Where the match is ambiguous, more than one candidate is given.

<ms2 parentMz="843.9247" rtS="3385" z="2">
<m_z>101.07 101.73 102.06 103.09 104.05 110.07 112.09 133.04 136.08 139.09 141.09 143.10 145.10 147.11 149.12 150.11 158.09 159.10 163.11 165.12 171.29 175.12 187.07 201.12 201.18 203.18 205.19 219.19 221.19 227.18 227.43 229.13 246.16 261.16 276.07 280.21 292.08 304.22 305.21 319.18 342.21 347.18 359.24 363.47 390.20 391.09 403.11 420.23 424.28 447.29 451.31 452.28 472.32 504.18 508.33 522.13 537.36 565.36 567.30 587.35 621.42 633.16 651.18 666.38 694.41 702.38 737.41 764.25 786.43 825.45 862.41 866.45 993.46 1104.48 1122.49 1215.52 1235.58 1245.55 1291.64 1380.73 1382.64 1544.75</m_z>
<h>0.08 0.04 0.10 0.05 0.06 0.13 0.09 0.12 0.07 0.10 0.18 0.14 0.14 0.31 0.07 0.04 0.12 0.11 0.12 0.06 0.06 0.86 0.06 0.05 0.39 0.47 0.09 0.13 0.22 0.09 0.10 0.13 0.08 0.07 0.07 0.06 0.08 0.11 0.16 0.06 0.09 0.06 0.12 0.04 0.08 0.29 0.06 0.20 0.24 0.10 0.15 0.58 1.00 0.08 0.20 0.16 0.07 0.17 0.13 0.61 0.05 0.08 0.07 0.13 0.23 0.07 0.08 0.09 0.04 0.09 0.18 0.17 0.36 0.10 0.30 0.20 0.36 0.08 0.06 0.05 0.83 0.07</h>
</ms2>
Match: [+304.2054]-FLEMC[+57.0215]DDLLAR
Reliability: 99%
Competing matches: none
Molecular formula: C66[13C]7H119N18[15N]O22S2 | Explained intensity: 52% | Cleavages seen: 10 of 10 | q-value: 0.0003 | Residues the ladder does not order: none
Marked peaks:
immonium E 102.06
immonium M 104.05
immonium R-NH3 112.09
immonium C(cam) 133.04
y1-NH3 158.09
y1 175.12
internal LL 227.18
y2-NH3 229.13
y2 246.16
internal C[+57.0215]D 276.07
internal MC[+57.0215] 292.08
y3-NH3 342.21
y3 359.24
internal C[+57.0215]DD 391.09
a1 424.28
b1 452.28
y4 472.32
internal C[+57.0215]DDL 504.18
internal MC[+57.0215]DD 522.13
a2 537.36
b2 565.36
y5 587.35
b3 694.41
y6 702.38
b4 825.45
y7 862.41
y8 993.46
y9-H2O 1104.48
y9 1122.49
b7 1215.52
y10 1235.58

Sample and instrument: The sample analysed here came from Capra hircus. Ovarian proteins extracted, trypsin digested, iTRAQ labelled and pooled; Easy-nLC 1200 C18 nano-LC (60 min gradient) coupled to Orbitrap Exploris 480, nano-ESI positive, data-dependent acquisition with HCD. Proteolytic enzyme: trypsin.